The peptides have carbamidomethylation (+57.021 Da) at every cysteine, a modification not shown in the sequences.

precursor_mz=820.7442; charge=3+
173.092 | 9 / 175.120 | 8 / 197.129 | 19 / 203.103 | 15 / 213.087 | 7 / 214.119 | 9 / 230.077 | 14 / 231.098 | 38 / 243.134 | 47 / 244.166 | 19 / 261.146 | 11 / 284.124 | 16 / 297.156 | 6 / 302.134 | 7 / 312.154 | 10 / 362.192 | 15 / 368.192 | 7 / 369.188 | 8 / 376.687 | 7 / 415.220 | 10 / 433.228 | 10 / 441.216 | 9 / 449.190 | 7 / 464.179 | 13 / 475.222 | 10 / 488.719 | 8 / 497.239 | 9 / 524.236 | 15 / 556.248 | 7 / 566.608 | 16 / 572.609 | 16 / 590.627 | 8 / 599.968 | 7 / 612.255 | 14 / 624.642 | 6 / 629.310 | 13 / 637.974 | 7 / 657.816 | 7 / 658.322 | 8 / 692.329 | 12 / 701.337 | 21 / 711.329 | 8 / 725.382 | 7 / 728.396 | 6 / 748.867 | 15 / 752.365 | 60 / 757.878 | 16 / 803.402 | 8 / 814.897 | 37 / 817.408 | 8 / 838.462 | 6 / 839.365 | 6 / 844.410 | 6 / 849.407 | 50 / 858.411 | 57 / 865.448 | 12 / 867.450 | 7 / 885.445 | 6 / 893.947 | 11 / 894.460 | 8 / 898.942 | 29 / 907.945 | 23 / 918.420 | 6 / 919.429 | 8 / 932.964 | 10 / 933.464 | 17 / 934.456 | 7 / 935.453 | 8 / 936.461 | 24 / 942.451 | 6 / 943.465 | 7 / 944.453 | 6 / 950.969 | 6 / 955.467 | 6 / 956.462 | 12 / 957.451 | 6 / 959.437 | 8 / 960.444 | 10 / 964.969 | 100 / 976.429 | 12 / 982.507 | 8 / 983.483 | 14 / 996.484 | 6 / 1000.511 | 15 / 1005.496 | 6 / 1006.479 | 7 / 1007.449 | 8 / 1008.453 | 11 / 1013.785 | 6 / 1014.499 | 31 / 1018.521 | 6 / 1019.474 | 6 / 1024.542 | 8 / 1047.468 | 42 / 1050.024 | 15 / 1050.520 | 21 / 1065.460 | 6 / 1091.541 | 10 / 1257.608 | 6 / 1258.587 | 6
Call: RAAEYM[+15.9949]THAPLGSLNSVGGVATEI
Confidence: 0.99
Runners-up: nothing close
Formula: C105H170N30O36S | Precursor error: -0.3 ppm | Cleavages seen: 15 of 23 | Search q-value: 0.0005 | Species: Ectocarpus siliculosus | Measured neutral mass: 2459.211 Da | Termini: one end was not made by the enzyme | Stretches of unproven order: R1-T7, P10-L11, E23-I24
Fragment assignments: 964.969 = b19++ | 858.411 = b16++ | 849.407 = b16-H2O++ | 243.134 = y2-H2O+ | 1047.468 = b9+ | 231.098 = internal TE | 814.897 = b15++ | 1014.499 = b20++ | 898.942 = b17-H2O++ | 936.461 = b18++ | 907.945 = b17++ | 1050.520 = b21++ 13C | 701.337 = b13++ | 757.878 = b14++ | 284.124 = internal ATE-H2O | 362.192 = y3+ | 203.103 = internal TE-CO | 524.236 = b9++ | 1050.024 = b21++ | 748.867 = b14-H2O++ | 629.310 = b11++ | 976.429 = b8+ | 956.462 = b19-NH3++ | 692.329 = b13-H2O++ | 261.146 = y2+ | 433.228 = y4+ | 1091.541 = b22-H2O++ | 415.220 = y4-H2O+ | 173.092 = internal AT | 214.119 = internal VGG | 658.322 = b12++ 13C | 488.719 = b8++ | 657.816 = b12++ | 302.134 = internal ATE | 213.087 = internal TE-H2O | 839.365 = b7+ | 1019.474 = a9+ | 1005.496 = b20-H2O++ | 1257.608 = b11+

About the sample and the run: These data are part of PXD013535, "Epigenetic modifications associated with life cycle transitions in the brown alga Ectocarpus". The sample was taken from Ectocarpus siliculosus. Recorded for this sample: strain: Ec32; material: histones from isolated nuclei; extract: acid-extracted histones, SDS-PAGE gel band, protease digest. Digest: trypsin. The instrument was Q Exactive HF-X, and the fragmentation method was HCD.